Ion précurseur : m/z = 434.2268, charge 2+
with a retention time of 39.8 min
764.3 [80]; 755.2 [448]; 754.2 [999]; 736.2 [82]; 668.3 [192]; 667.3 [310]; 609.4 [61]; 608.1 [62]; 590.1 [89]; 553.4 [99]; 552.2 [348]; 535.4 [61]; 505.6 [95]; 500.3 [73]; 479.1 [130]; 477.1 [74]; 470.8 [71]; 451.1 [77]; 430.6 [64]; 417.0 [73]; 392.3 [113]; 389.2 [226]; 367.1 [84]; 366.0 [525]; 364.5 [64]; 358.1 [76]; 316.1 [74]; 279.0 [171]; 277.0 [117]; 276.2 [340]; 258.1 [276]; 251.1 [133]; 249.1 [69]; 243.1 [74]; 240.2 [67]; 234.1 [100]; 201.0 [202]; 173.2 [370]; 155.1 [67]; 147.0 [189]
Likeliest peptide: LSDYLEK (confident)
PTMs: none
Molecular formula: C39H62N8O14
Explained intensity: 60%
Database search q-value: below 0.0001
Order not fixed by the main ion series: none
Peak assignments: {"754.2": "y6+", "755.2": "y6+ iso1", "173.2": "a2+", "552.2": "y4+", "276.2": "y2+", "667.3": "y5+", "258.1": "y2-H2O+", "389.2": "y3+", "201.0": "b2+", "147.0": "y1+", "479.1": "b4+", "553.4": "y4+ iso1", "451.1": "a4+", "316.1": "b3+"}

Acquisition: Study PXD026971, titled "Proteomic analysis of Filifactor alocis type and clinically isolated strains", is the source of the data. The sample was sourced from Filifactor alocis. Protease used: trypsin. Fragmentation was carried out by HCD, with Orbitrap Fusion as the instrument. Low-resolution MS/MS; allow 0.5 m/z on fragment masses.